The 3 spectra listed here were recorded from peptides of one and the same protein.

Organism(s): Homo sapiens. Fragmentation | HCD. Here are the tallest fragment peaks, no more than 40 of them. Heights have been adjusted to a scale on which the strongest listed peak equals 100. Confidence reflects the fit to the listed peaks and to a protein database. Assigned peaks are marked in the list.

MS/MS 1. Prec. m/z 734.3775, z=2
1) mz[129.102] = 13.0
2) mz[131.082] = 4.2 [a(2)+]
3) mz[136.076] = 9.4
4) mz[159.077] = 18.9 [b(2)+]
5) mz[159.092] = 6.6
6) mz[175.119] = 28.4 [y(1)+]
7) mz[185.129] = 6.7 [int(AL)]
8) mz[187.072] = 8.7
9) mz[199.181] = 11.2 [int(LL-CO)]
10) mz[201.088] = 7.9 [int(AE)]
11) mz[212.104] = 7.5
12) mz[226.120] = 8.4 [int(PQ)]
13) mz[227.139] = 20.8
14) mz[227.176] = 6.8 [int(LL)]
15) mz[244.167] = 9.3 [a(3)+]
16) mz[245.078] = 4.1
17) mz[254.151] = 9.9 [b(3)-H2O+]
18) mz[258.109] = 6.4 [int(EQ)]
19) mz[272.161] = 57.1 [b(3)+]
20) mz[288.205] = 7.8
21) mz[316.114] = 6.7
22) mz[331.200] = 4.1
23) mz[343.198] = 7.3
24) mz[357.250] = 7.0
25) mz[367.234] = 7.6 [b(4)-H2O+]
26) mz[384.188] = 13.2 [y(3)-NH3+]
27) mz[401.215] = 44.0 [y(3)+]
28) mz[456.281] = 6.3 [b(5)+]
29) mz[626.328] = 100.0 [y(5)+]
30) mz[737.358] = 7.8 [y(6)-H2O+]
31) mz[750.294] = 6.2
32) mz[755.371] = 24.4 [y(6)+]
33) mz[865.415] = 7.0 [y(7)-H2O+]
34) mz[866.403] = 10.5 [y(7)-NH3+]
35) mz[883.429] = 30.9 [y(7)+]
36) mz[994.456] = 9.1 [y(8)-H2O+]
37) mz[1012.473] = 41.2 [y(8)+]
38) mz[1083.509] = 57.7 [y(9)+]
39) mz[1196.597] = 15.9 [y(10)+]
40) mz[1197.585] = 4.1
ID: SALLAEQEPQPER
Estimated probability: 99%

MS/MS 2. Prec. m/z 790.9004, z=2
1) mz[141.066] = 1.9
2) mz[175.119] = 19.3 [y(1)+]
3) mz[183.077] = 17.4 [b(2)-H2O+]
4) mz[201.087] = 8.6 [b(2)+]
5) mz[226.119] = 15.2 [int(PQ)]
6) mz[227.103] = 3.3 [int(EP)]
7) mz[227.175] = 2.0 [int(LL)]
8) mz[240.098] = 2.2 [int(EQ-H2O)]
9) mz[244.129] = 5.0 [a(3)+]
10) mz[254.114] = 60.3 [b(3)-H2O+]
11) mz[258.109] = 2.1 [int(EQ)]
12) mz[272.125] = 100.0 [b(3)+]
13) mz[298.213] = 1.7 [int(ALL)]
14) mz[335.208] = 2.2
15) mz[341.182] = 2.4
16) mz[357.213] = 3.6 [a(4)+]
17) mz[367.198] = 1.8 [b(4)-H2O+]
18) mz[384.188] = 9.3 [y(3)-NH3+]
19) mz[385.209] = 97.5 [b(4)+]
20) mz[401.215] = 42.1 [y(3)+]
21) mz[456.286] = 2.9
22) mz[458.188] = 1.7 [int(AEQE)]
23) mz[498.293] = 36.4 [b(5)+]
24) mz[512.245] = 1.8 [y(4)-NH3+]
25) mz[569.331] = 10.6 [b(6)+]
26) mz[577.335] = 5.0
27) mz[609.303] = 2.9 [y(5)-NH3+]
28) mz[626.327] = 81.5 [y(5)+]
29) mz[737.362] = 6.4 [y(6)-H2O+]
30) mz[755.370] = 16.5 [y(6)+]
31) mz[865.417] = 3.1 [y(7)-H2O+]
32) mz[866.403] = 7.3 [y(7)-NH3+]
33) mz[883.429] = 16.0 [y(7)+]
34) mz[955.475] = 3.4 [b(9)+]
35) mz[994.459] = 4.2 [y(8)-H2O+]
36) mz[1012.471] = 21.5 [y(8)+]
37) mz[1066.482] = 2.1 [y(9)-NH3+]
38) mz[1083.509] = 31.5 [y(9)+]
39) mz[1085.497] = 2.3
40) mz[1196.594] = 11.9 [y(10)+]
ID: (+42.01)-ASALLAEQEPQPER
Estimated probability: 99%

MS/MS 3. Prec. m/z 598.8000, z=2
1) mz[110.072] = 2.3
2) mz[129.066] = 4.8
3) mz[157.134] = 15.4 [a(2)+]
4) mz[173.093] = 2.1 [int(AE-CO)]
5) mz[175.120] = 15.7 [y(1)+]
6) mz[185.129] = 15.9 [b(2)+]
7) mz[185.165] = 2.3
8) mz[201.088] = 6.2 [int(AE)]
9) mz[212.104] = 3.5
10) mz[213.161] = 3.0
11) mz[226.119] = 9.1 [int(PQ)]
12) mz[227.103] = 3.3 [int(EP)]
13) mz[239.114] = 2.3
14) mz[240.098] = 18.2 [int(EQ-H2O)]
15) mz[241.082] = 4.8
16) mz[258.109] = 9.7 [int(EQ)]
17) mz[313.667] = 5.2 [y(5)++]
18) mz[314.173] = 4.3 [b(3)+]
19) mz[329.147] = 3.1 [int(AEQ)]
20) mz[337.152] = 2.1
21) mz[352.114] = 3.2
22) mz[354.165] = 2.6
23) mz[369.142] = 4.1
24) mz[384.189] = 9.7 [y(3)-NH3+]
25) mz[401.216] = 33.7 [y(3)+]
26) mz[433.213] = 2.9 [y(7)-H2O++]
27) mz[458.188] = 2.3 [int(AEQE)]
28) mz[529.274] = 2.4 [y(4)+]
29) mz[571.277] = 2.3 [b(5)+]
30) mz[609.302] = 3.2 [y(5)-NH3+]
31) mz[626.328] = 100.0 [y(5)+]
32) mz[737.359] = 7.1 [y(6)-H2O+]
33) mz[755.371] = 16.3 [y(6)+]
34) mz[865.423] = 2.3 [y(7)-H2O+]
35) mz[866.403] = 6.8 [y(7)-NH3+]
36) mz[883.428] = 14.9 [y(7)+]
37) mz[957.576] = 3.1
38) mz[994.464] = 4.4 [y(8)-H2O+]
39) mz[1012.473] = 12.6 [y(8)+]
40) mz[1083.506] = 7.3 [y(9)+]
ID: LAEQEPQPER
Estimated probability: 99%

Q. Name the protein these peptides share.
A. Adenylyltransferase and sulfurtransferase MOCS3 (MOCS3, O95396).

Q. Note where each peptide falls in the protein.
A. ASALLAEQEPQPER (29-42), SALLAEQEPQPER (30-42), LAEQEPQPER (33-42).

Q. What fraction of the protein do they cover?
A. Of the 460 residues in the protein, the peptides cover 14, or 3%.